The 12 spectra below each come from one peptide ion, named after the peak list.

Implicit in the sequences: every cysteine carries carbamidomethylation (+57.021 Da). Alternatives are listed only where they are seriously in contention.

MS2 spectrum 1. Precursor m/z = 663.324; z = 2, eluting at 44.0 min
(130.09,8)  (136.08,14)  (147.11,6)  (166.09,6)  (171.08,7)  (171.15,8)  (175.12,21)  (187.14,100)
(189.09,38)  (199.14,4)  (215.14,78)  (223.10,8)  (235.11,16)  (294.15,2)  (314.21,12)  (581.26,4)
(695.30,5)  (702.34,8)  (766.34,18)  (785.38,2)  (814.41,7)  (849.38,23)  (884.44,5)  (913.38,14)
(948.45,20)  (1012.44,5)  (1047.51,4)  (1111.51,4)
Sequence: TLVVM(+15.99)ANTGEM(+15.99)K (0.99)
What each peak is:
130.09  y1-NH3
147.11  y1
171.15  int. VV-CO
187.14  a2
199.14  int. VV
215.14  b2
294.15  y2
314.21  b3
581.26  y5
695.30  y6
702.34  y7-CH4SO
766.34  y7
849.38  y8-CH4SO
913.38  y8
948.45  y9-CH4SO
1012.44  y9
1047.51  y10-CH4SO
1111.51  y10

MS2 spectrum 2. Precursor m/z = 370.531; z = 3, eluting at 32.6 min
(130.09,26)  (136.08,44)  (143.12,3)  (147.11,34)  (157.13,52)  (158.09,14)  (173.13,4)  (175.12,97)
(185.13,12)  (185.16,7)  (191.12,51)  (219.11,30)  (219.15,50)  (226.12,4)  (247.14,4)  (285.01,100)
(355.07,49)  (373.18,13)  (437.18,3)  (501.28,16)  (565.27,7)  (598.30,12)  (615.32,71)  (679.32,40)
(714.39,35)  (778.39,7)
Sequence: LAFVNKM(+15.99)DR (0.99)
What each peak is:
157.13  a2
158.09  y1-NH3
175.12  y1
185.13  b2
373.18  y3-CH4SO
437.18  y3
501.28  y4-CH4SO
565.27  y4
615.32  y5-CH4SO
679.32  y5
714.39  y6-CH4SO
778.39  y6

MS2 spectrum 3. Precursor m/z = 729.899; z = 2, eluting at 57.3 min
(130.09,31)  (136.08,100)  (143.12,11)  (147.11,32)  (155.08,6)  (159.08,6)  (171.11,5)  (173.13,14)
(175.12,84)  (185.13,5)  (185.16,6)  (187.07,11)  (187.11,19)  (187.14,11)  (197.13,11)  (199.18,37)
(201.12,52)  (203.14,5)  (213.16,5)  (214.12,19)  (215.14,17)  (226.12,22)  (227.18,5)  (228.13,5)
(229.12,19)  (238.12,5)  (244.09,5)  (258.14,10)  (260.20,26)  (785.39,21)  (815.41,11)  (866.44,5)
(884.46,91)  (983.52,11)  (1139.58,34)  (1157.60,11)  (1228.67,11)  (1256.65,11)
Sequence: EGGRTVGAGVVSSVIA (0.90)
What each peak is:
159.08  a2
185.13  y2-H2O
187.07  b2
203.14  y2
228.13  int. VGA
244.09  b3
258.14  int. TVG
785.39  b9
866.44  b10-H2O
884.46  b10
983.52  b11
1139.58  b13-H2O
1157.60  b13
1228.67  a14
1256.65  b14

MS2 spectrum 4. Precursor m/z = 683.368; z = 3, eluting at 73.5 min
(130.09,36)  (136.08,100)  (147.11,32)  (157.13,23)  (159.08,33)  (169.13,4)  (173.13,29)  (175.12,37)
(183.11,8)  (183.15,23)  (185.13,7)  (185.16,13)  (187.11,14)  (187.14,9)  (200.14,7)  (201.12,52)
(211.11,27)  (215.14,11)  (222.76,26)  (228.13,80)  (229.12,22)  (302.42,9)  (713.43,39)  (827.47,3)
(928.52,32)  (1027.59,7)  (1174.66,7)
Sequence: VQIVGDDFFVTNPERLAK (0.90)
What each peak is:
130.09  y1-NH3
147.11  y1
157.13  int. LA-CO
185.13  int. LA
200.14  a2
201.12  y2-NH3
211.11  b2-NH3
228.13  b2
713.43  y6
827.47  y7
928.52  y8
1027.59  y9
1174.66  y10

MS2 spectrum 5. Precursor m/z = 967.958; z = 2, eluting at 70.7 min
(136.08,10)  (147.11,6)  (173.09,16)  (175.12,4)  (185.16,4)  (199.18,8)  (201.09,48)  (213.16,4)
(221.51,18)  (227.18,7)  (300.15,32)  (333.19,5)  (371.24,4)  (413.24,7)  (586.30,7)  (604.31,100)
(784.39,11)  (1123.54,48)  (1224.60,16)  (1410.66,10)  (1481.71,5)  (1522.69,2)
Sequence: AEVLNEDFENGIPSSWK (0.90)
What each peak is:
147.11  y1
173.09  a2
185.16  int. VL-CO
201.09  b2
213.16  int. VL
300.15  b3
333.19  y2
413.24  b4
586.30  y5-H2O
604.31  y5
1410.66  b13-H2O
1522.69  y13

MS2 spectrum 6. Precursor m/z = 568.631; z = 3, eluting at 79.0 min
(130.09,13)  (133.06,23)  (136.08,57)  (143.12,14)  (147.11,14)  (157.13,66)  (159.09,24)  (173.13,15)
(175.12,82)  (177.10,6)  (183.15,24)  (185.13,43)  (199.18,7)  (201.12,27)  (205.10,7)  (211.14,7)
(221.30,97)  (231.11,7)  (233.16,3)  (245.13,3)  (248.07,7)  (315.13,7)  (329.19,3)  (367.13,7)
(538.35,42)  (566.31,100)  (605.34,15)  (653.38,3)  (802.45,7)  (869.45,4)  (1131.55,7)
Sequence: ALAGFLFDSEDHLIR (0.90)
What each peak is:
157.13  a2
175.12  y1
185.13  b2
538.35  y4
653.38  y5
869.45  y7
1131.55  y9

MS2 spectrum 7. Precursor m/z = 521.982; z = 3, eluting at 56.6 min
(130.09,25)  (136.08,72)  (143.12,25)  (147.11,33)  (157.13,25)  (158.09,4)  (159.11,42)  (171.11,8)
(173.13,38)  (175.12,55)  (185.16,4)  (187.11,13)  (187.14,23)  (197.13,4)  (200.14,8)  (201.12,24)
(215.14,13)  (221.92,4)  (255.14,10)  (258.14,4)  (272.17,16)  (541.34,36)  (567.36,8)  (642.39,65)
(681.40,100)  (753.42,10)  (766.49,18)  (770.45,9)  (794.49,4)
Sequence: TVRPLNIQTGVLPR (0.99)
What each peak is:
158.09  y1-NH3
173.13  a2
175.12  y1
201.12  b2
255.14  y2-NH3
258.14  int. TGV
272.17  y2
541.34  y5
567.36  b5
642.39  y6
681.40  b6
753.42  y7-NH3
766.49  a7
770.45  y7
794.49  b7

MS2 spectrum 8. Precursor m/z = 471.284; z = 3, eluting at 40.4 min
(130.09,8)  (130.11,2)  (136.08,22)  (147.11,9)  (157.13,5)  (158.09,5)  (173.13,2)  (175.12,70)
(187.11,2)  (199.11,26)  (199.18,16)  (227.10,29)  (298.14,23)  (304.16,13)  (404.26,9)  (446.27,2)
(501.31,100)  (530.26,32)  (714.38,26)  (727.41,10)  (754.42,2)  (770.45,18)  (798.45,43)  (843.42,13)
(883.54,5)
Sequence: LIERNTAIPTKR (0.90)
What each peak is:
158.09  y1-NH3
175.12  y1
199.11  int. PT
199.18  a2
404.26  y3
501.31  y4
727.41  b6
770.45  a7
798.45  b7

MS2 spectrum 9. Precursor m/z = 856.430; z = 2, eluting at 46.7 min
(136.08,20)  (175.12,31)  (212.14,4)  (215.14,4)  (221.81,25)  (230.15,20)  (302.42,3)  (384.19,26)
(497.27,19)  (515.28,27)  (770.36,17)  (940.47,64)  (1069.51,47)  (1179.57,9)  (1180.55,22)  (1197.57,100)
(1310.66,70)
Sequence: DGTKIQEGLTETTYR (0.90)
What each peak is:
136.08  Imm-Y
175.12  y1
212.14  int. TK-H2O
215.14  int. LT
230.15  int. TK
384.19  b4-H2O
497.27  b5-H2O
515.28  b5
770.36  y6
940.47  y8
1069.51  y9
1179.57  y10-H2O
1180.55  y10-NH3
1197.57  y10
1310.66  y11

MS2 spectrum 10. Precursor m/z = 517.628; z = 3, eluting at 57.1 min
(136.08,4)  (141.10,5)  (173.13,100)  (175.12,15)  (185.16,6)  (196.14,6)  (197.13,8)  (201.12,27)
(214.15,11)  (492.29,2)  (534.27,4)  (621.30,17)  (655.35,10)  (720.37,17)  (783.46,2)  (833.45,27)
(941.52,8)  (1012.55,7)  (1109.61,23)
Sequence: TVQLPAGTKYVAFR (0.99)
What each peak is:
136.08  Imm-Y
173.13  a2
175.12  y1
201.12  b2
492.29  y4
655.35  y5
783.46  y6
941.52  y8
1012.55  y9
1109.61  y10

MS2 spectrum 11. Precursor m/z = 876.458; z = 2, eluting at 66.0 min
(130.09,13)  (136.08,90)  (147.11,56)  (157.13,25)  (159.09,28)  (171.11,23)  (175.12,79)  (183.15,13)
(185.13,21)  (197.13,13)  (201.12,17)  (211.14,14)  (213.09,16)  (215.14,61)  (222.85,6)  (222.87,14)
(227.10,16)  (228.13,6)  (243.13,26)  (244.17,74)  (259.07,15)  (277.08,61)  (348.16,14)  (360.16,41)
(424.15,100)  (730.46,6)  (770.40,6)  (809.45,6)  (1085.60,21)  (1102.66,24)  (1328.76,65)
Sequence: M(+15.99)EFPEPVIHIAVEPK (0.90)
What each peak is:
130.09  y1-NH3
147.11  y1
157.13  int. IA-CO
171.11  int. AV
185.13  int. IA
197.13  int. PV
213.09  b2-CH4SO
227.10  int. PE
244.17  y2
259.07  b2-H2O
277.08  b2
360.16  b3-CH4SO
424.15  b3
1102.66  y10
1328.76  y12

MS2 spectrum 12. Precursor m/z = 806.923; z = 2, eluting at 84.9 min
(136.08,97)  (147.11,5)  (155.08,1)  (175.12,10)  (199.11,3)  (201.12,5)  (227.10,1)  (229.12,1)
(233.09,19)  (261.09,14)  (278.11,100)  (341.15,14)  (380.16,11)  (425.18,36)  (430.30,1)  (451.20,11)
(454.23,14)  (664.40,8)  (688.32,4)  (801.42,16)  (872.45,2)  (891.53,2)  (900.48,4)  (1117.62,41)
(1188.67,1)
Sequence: YNFAPENIYALVAK (0.99)
What each peak is:
136.08  Imm-Y
147.11  y1
199.11  int. PE-CO
201.12  y2-NH3
227.10  int. PE
261.09  b2-NH3
278.11  b2
341.15  int. PEN
425.18  b3
430.30  y4
454.23  int. PENI
664.40  y6
891.53  y8
1117.62  y10
1188.67  y11

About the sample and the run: The protease used was trypsin. Analysis was carried out on Q Exactive.